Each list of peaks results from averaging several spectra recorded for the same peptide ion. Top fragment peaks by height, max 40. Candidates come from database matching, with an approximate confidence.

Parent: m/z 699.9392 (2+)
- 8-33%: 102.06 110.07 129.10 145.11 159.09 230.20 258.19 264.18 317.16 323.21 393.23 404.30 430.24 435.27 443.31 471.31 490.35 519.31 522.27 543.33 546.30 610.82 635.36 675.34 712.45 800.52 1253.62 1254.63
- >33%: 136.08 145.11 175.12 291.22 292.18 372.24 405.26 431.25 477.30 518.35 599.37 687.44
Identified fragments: {"291.22": "y1 +K[iTRAQ4plex]", "477.30": "y2 +W", "687.44": "y4 +PI", "800.52": "y5 +L", "258.19": "b1 +[iTRAQ4plex]-I", "372.24": "b2 +N", "471.31": "b3 +V", "599.37": "b4 +Q", "712.45": "b5 +L", "230.20": "a1", "443.31": "a3", "159.09": "imm. W", "145.11": "intact tag"}
Plausible peptides:
- [iTRAQ4plex]-INVQLPIWK[iTRAQ4plex] [very high]
Modifications: an iTRAQ 4-plex tag on the N-terminus and an iTRAQ 4-plex tag on K9
Elemental formula: C62[13C]6H111N15[15N]2O14
Calculated mass: 1397.8638 Da
Share of listed intensity explained: 47%
Bonds covered: 7 of 8
Residues the ladder does not order: P6-I7

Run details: Sample: Plasmodium falciparum. Fragmented by HCD.